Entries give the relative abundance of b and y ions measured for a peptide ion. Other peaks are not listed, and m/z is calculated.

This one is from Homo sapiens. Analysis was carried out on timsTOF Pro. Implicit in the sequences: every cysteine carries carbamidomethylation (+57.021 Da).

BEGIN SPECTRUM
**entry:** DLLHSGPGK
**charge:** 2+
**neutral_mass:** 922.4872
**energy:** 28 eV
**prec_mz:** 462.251
m/z	I	annotation
301.187	46	y3
358.208	57	y4
445.241	62	y5
479.261	41	b4
566.293	53	b5
582.299	100	y6
623.315	62	b6
695.383	58	y7
777.389	52	b8
808.468	55	y8
END SPECTRUM

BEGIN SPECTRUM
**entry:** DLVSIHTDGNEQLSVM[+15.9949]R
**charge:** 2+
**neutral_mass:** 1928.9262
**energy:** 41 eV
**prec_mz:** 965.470
m/z	I	annotation
229.118	59	b2
322.154	60	y2
328.187	8	b3
415.219	40	b4
421.223	49	y3
508.255	60	y4
665.362	64	b6
749.397	100	y6
766.409	34	b7
878.440	32	y7
938.458	19	b9
992.483	8	y8
1049.504	12	y9
1164.531	40	y10
1265.579	25	y11
1402.638	32	y12
1515.722	10	y13
END SPECTRUM

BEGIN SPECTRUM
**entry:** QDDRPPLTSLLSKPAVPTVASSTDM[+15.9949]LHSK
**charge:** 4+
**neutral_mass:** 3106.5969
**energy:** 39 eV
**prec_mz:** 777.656
m/z	I	annotation
359.120	37	b3
371.204	73	y3
424.203	61	y7²⁺
462.233	79	b8²⁺
511.235	67	y9²⁺
515.221	79	b4
546.753	100	y10²⁺
562.291	62	b10²⁺
618.833	98	b11²⁺
631.323	38	y5
662.349	27	b12²⁺
695.338	54	y13²⁺
822.410	52	b7
828.917	85	y16²⁺
847.398	53	y7
859.975	73	b16²⁺
923.458	27	b8
934.430	22	y8
936.480	52	y18²⁺
959.026	53	b18²⁺
1010.490	49	b9
1021.462	48	y9
1323.690	12	b12
END SPECTRUM

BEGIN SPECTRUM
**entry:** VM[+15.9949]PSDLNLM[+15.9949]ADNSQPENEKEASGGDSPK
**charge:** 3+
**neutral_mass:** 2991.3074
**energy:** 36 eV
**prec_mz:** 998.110
m/z	I	annotation
247.111	72	b2
331.198	47	y3
546.223	34	b5
560.267	60	y6
944.911	90	y18²⁺
1224.053	38	y23²⁺
1347.602	47	y13
1373.609	100	y26²⁺
1375.082	79	b26²⁺
END SPECTRUM

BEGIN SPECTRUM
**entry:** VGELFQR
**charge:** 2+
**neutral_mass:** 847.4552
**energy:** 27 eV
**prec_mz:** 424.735
m/z	I	annotation
286.140	24	b3
303.178	20	y2
450.246	61	y3
546.292	23	b5
563.330	61	y4
674.351	20	b6
692.373	21	y5
749.394	100	y6
END SPECTRUM

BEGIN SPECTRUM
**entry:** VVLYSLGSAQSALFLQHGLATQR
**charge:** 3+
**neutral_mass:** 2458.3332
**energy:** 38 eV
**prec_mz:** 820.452
m/z	I	annotation
303.178	25	y2
312.228	64	b3
404.225	28	y3
475.262	27	y4
475.292	36	b4
512.288	25	y9²⁺
562.324	21	b5
585.823	29	y10²⁺
588.346	22	y5
642.365	26	y11²⁺
645.368	93	y6
675.408	14	b6
677.883	25	y12²⁺
721.399	45	y13²⁺
732.429	37	b7
782.427	31	y7
785.428	26	y14²⁺
819.461	11	b8
820.947	33	y15²⁺
864.463	27	y16²⁺
892.974	52	y17²⁺
910.485	18	y8
949.516	50	y18²⁺
993.032	100	y19²⁺
993.046	38	b19²⁺
1023.569	33	y9
1074.563	31	y20²⁺
1131.105	25	y21²⁺
1170.638	25	y10
1180.640	27	y22²⁺
1283.722	27	y11
1354.759	11	y12
END SPECTRUM